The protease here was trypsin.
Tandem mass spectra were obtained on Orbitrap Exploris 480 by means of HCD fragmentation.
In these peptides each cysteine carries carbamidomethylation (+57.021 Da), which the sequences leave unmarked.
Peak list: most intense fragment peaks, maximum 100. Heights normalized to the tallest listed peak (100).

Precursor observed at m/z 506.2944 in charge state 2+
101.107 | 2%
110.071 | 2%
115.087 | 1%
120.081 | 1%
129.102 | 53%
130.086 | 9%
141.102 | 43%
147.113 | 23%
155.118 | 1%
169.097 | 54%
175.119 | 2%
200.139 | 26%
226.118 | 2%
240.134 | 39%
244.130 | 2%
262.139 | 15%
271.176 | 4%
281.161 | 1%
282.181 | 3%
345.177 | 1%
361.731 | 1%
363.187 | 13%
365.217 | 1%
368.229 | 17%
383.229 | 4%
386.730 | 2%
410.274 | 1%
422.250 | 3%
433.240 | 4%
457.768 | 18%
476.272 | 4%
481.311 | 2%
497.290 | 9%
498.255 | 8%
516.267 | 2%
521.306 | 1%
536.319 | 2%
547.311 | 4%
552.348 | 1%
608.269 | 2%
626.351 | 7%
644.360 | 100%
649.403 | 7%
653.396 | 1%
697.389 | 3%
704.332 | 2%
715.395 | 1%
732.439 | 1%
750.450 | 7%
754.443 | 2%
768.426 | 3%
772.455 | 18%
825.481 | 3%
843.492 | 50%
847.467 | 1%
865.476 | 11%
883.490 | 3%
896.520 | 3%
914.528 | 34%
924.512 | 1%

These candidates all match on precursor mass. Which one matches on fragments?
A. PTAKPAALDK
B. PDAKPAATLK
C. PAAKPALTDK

PAAKPALTDK, choice C. Matched fragment ions of the b and y series: 7 for A, 5 for B and 20 for C.

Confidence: firm
Interpreted peaks: 147.113 y1, 262.139 y2, 363.187 y3, 476.272 y4, 547.311 y5, 644.360 y6, 772.455 y7, 386.730 y7++, 843.492 y8, 422.250 y8++, 914.528 y9, 457.768 y9++, 169.097 b2, 240.134 b3, 368.229 b4, 536.319 b6, 649.403 b7, 750.450 b8, 865.476 b9, 433.240 b9++, 129.102 y1-H2O, 130.086 y1-NH3, 244.130 y2-H2O, 345.177 y3-H2O, 626.351 y6-H2O, 754.443 y7-H2O, 825.481 y8-H2O, 896.520 y9-H2O, 732.439 b8-H2O, 847.467 b9-H2O, 141.102 a2, 497.290 parent-H2O++, 200.139 internal-AK, 271.176 internal-AAK, 282.181 internal-PAL, 383.229 internal-PALT, 410.274 internal-KPAL, 498.255 internal-PALTD, 101.107 imm K